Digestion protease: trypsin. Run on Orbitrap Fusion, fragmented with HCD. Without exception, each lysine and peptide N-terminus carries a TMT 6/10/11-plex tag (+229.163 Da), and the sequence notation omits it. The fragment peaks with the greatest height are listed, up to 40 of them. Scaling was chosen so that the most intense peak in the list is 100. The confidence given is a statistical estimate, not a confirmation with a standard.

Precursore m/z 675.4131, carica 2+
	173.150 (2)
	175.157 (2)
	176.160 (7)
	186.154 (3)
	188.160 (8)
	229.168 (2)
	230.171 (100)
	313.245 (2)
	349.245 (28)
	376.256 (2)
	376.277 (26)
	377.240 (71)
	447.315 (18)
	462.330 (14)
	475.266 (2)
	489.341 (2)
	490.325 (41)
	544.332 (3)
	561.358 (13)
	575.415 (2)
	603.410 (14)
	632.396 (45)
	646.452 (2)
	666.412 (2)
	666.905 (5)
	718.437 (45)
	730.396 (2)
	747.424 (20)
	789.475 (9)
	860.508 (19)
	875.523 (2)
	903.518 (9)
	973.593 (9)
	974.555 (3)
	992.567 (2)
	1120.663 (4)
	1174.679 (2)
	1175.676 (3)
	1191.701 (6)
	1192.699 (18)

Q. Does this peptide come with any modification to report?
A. No reportable modification.

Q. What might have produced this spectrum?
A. FILDANAK - 0.99

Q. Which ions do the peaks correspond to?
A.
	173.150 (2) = none
	175.157 (2) = none
	176.160 (7) = none
	186.154 (3) = none
	188.160 (8) = none
	229.168 (2) = none
	230.171 (100) = tag ion
	313.245 (2) = none
	349.245 (28) = a1
	376.256 (2) = none
	376.277 (26) = y1
	377.240 (71) = b1
	447.315 (18) = y2
	462.330 (14) = a2
	475.266 (2) = none
	489.341 (2) = none
	490.325 (41) = b2
	544.332 (3) = y3-NH3
	561.358 (13) = y3
	575.415 (2) = a3
	603.410 (14) = b3
	632.396 (45) = y4
	646.452 (2) = none
	666.412 (2) = precursor-H2O²⁺
	666.905 (5) = precursor-NH3²⁺
	718.437 (45) = b4
	730.396 (2) = y5-NH3
	747.424 (20) = y5
	789.475 (9) = b5
	860.508 (19) = y6
	875.523 (2) = a6
	903.518 (9) = b6
	973.593 (9) = y7
	974.555 (3) = b7
	992.567 (2) = none
	1120.663 (4) = none
	1174.679 (2) = none
	1175.676 (3) = none
	1191.701 (6) = none
	1192.699 (18) = none

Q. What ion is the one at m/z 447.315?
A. The ion observed at m/z 447.315 is y2. It represents the last 2 residues (AK), charge 1+.

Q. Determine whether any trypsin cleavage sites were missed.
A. Zero missed sites.